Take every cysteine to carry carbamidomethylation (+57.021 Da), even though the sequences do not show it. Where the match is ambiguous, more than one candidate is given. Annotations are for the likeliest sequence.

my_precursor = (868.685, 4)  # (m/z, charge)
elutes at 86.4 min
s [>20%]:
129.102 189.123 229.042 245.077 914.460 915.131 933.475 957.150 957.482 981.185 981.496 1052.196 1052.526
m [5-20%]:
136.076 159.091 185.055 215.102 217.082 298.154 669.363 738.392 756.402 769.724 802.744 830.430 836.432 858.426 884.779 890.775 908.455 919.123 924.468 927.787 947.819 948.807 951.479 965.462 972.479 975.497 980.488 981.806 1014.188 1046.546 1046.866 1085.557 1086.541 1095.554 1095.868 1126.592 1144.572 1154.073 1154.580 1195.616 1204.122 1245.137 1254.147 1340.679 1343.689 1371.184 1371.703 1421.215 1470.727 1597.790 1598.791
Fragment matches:
y(2) +LG 189.123
y(10) 965.462
b(6) 669.363
b(7) +S 756.402
b(10) +LQE 1126.592
b(12) +VD 1340.679
b(14) +EQ 1597.790
b(17)^2+ +PQH 980.488
b(19)^2+ +PL 1085.557
b(20)^2+ +H 1154.073
b(20)^3+ 769.724
b(21)^3+ +V 802.744
b(22)^2+ +T 1254.147
b(22)^3+ 836.432
b(23)^3+ +Y 890.775
b(24)^2+ +A 1371.184
b(24)^3+ 914.460
b(25)^3+ +G 933.475
b(26)^3+ +A 957.150
b(27)^2+ +A 1470.727
b(29)^3+ +VD 1052.196
b(2)-NH3 298.154
b(7)-H2O 738.392
b(22)-H2O^2+ 1245.137
imm Y 136.076
imm W 159.091
b(26)^3+ isotope 957.482
b(29)^3+ isotope 1052.526
b(20)^2+ isotope 1154.580
b(14) isotope 1598.791
Matches:
- KWSGPLSLQEVDEQPQHPLHVTYAGAAVDELG: 0.99
Mods: none
Molecular formula: C155H235N41O50
Theoretical neutral mass: 3470.7106 Da
Share of listed intensity explained: 53%
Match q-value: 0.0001
Protein match: Phosphatidylethanolamine-binding protein 1 (PEBP1, P30086)
Position in protein: 7-38
Neutral mass: 3470.711 Da
Residues whose order the peaks leave open: K1-L6, L8-E10, V11-D12, E13-Q14, P15-H17, P18-L19, V28-D29, L31-G32

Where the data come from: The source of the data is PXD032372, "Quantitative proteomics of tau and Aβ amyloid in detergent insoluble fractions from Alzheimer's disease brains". The sample was obtained from Homo sapiens. Sample conditions: material: frontal cortex; clinical group: Alzheimer's disease. Digestion: Lys-N. Fragmentation: HCD; instrument: Orbitrap Eclipse.